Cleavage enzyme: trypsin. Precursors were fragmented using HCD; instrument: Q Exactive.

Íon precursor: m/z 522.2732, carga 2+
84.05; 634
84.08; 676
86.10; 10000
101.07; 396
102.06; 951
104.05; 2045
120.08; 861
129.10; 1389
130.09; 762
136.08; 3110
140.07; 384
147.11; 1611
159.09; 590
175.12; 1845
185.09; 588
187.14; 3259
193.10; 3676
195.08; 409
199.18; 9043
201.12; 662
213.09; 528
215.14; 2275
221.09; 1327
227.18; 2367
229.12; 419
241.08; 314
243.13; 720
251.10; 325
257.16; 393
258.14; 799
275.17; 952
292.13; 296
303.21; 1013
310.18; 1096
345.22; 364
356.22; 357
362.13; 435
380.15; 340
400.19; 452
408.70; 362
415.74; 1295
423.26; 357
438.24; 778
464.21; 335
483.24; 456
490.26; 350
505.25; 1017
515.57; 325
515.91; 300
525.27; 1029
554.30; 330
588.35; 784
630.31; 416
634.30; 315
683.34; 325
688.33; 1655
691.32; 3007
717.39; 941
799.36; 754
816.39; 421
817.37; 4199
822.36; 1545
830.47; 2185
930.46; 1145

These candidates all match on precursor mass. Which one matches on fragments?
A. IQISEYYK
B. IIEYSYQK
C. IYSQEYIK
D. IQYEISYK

B, peptide IIEYSYQK. How many b and y ions does each candidate match? 3 for A, 9 for B, 3 for C and 3 for D.

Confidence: confident, 99%
Marked peaks:
- 86.10: imm. L/I
- 199.18: a2
- 817.37: y6
- 136.08: imm. Y
- 227.18: b2
- 215.14: int(IE-CO)
- 688.33: y5
- 147.11: y1
- 129.10: y1-H2O
- 930.46: y7
- 525.27: y4
- 275.17: y2
- 102.06: imm. E
- 258.14: y2-NH3
- 438.24: y3
- 130.09: y1-NH3
- 799.36: y6-H2O
- 243.13: int(IE)
- 84.08: imm. K-NH3
- 84.05: imm. E-H2O
- 400.19: y6-H2O 2+
- 362.13: int(EYS-H2O)
- 101.07: imm. Q
- 257.16: y2-H2O
- 356.22: b3
- 380.15: int(EYS)
- 251.10: int(YS)
- 292.13: int(YQ)
Looks chimeric with: GYMGEC(cam)GLR (2+), giving y1 175.12, b2 221.09, y3 345.22, y5 634.30, y6 691.32, y7 822.36